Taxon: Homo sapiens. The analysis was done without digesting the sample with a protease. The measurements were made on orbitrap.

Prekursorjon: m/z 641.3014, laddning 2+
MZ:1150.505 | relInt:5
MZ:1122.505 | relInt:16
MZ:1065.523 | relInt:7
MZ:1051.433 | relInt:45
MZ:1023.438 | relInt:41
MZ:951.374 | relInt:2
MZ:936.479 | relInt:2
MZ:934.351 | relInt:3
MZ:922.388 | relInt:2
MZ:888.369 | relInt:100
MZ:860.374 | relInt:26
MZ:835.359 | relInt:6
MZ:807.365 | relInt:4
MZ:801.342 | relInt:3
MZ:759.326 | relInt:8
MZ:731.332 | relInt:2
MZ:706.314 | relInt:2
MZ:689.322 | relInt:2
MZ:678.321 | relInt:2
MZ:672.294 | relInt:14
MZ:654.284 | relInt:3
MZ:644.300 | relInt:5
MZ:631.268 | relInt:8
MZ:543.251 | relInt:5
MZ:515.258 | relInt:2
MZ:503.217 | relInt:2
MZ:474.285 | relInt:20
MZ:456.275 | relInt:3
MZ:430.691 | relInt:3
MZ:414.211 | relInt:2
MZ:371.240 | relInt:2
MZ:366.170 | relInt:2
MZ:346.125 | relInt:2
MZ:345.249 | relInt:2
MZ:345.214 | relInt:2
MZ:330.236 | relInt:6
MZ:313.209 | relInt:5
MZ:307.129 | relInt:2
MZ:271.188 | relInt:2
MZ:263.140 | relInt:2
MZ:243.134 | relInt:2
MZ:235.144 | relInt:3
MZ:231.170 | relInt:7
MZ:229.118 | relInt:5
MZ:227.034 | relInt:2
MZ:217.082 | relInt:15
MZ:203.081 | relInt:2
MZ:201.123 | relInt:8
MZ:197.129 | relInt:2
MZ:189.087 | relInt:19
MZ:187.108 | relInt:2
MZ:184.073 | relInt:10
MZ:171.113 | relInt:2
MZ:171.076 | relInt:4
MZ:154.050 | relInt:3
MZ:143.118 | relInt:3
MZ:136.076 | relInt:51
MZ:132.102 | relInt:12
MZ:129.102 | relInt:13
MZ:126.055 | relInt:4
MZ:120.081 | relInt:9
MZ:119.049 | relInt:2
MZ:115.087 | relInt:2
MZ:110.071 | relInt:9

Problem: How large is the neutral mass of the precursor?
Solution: 1280.588 Da [(m/z − 1.00728) × 2].

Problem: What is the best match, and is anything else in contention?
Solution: SEEERQEYVL [confident]

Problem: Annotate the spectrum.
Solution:
m/z 132.10: y1
m/z 231.17: y2
m/z 936.48: y7
m/z 1065.52: y8
m/z 217.08: b2
m/z 346.13: b3
m/z 631.27: b5
m/z 759.33: b6
m/z 888.37: b7
m/z 1051.43: b8
m/z 1150.51: b9
m/z 307.13: b5-18^2+
m/z 189.09: a2
m/z 731.33: a6
m/z 860.37: a7
m/z 1023.44: a8
m/z 1122.51: a9
m/z 235.14: int(YV-28)
m/z 263.14: int(YV)
m/z 414.21: int(ERQ)
m/z 543.25: int(EERQ)
m/z 136.08: Imm-Y

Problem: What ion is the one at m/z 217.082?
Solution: Peak m/z 217.082 -> b2: the first 2 residues (SE), charge 1+.

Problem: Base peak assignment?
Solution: The annotation at m/z 888.369 is b7, which stands for the first 7 residues (SEEERQE), charge 1+.

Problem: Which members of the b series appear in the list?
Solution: b2, b3, b5, b6, b7, b8 and b9.